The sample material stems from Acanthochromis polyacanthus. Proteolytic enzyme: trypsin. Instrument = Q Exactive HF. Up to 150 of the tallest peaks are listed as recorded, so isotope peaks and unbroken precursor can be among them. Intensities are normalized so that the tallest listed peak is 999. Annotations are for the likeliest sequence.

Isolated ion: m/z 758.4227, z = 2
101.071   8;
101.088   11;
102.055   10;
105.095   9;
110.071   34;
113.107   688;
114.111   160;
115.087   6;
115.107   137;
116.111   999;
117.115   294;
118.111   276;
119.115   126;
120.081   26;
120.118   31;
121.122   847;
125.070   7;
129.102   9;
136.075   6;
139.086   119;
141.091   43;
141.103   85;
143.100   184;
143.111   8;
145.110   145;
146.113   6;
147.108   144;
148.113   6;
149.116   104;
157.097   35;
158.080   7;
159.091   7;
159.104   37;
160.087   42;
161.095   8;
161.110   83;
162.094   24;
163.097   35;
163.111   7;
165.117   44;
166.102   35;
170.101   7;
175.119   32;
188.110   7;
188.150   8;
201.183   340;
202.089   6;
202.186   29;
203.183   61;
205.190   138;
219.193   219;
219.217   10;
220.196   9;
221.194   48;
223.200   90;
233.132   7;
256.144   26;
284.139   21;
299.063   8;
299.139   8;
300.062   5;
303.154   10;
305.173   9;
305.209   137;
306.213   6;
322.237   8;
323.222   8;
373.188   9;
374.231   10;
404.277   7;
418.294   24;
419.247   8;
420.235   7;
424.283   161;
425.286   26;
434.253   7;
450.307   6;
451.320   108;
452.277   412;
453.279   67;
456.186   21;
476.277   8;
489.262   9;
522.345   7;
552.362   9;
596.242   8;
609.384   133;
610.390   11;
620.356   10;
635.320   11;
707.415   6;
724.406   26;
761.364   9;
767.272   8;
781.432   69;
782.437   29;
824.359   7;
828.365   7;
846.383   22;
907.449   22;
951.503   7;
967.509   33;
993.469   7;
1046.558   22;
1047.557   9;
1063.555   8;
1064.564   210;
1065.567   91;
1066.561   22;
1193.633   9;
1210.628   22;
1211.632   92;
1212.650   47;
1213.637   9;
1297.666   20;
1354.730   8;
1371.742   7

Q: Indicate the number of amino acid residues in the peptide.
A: A total of 8 residues.

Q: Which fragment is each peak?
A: 451.32 is y1, 552.36 is y2, 609.38 is y3, 724.41 is y4, 781.43 is y5, 967.51 is y6, 1064.56 is y7, 452.28 is b1, 907.45 is b5, 1046.56 is y7-H2O, 424.28 is a1, 707.42 is a3, 456.19 is internal PWGD, 159.09 is imm. W, 305.21 is whole tag, 113.11 is reporter, 114.11 is reporter, 115.11 is reporter, 116.11 is reporter, 117.12 is reporter, 118.11 is reporter, 119.12 is reporter, 120.12 is reporter, 121.12 is reporter, 306.21 is whole tag 13C, 425.29 is a1 13C, 453.28 is b1 13C, 610.39 is y3 13C, 782.44 is y5 13C, 1047.56 is y7-H2O 13C, 1065.57 is y7 13C, 1066.56 is y7 13C2

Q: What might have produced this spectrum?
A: (itraq8)-FPWGDGTK(itraq8)
Reliability: 99%

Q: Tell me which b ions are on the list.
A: b1 and b5.

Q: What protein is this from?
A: Cytochrome c oxidase subunit (A0A3Q1GR02), residues 124 to 131.